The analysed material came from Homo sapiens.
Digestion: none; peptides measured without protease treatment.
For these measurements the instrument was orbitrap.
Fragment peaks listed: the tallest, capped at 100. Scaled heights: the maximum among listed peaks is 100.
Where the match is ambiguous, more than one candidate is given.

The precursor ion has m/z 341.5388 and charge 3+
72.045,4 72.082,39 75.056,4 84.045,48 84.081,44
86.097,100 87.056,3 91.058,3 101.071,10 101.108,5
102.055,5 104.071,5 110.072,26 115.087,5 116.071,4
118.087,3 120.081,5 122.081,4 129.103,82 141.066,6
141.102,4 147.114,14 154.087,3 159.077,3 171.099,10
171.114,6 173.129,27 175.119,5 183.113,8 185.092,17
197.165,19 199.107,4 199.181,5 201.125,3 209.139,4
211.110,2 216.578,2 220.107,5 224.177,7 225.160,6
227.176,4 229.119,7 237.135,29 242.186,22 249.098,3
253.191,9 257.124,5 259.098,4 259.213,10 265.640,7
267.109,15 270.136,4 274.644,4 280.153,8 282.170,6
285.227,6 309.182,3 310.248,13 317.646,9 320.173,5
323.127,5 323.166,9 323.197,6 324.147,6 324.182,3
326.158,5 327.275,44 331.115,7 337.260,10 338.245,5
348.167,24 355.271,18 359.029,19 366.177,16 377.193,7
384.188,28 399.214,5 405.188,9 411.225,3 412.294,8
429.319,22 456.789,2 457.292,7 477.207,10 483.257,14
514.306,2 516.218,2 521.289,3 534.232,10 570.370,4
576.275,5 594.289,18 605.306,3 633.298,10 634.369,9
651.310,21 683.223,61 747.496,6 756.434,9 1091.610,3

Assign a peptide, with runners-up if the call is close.
KLIGQVHEV [confident]

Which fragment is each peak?
72.082 [V immonium]; 84.045 [E-H2O immonium]; 84.081 [K-NH3 immonium]; 86.097 [L/I immonium]; 101.071 [Q immonium]; 101.108 [a1]; 102.055 [E immonium]; 110.072 [H immonium]; 118.087 [y1]; 224.177 [b2-H2O]; 225.160 [b2-NH3]; 229.119 [y2-H2O]; 242.186 [b2]; 326.158 [y6-NH3^2+]; 327.275 [a3]; 337.260 [b3-H2O]; 338.245 [b3-NH3]; 355.271 [b3]; 366.177 [y3-H2O]; 384.188 [y3]; 412.294 [b4]; 483.257 [y4]; 594.289 [y5-NH3]; 651.310 [y6-NH3]

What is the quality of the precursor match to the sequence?
Theoretical m/z = 341.5380, thus error = +2.5 ppm.

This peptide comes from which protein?
Protein furry homolog (FRY, Q5TBA9), residues 2847 to 2855.

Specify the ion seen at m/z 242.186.
m/z 242.186: b2, the first 2 residues (KL), charge 1+.

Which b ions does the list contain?
b2, b3 and b4.